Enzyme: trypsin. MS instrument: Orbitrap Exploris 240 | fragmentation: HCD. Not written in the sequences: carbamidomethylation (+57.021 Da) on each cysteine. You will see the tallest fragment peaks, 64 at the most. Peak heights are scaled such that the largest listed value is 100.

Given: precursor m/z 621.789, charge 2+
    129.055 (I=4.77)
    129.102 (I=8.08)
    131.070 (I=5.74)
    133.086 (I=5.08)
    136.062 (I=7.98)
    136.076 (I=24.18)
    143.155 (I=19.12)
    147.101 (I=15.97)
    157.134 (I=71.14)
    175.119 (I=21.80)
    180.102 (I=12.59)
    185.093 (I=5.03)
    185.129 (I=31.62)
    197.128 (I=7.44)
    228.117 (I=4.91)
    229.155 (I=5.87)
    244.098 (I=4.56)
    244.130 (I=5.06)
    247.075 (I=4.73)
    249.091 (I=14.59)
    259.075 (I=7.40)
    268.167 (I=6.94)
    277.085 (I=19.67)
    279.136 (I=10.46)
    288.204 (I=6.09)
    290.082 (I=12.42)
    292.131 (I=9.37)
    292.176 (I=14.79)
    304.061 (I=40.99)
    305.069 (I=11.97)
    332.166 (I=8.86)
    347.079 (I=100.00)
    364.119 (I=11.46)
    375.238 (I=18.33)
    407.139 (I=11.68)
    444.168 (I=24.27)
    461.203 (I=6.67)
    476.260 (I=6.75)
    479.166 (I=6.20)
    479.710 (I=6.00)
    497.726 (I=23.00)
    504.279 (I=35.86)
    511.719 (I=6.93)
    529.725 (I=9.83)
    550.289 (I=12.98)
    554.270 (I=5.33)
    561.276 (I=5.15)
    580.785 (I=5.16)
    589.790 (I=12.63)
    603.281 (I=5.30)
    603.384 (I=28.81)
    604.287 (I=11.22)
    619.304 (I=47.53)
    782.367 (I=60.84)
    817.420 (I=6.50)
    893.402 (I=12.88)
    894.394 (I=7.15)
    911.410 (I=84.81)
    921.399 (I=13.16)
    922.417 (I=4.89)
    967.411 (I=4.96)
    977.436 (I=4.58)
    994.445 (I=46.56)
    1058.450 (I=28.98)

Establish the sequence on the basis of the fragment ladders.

Charge 2+ and m/z 621.789 put the neutral mass of the precursor at 1241.563 Da.

y ions, from the C-terminus, starting at water plus a proton (19.018):
y1 175.119: +156.101 = R
y2 288.204: +113.085 = L/I
y3 375.238: +87.034 = S
y4 504.279: +129.041 = E
y5 619.304: +115.025 = D
y6 782.367: +163.063 = Y
y7 911.410: +129.043 = E
y8 1058.450: +147.040 = M(+15.99)
Beyond the last y ion, up to the whole peptide (MH+): 184.12 = a gap, perhaps A + L/I

We read the b series from the N-terminus, starting from a proton (1.007):
b2 185.129: +184.122 = a gap, perhaps A + L/I
b3 332.166: +147.037 = M(+15.99)
b4 461.203: +129.037 = E

Result: {184.122}M(+15.99)EYDESLR, incomplete where a mass is shown. Any L could be I.

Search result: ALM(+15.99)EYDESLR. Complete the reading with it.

184.122 Da is AL, whose residues add up to 184.121.
Its calculated mass is 1241.560 Da, and the precursor gives 1241.563.

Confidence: very high
Peak assignments:
136.08	immonium Y
157.13	a2
175.12	y1
185.13	b2
249.09	int M(+15.99)E-CO
259.08	int M(+15.99)E-H2O
268.17	b3-CH4SO
277.09	int M(+15.99)E
288.20	y2
332.17	b3
375.24	y3
461.20	b4
497.73	y8-CH4SO(2+)
504.28	y4
529.73	y8(2+)
589.79	p-CH4SO(2+)
619.30	y5
782.37	y6
893.40	y7-H2O
894.39	y7-NH3
911.41	y7
994.45	y8-CH4SO
1058.45	y8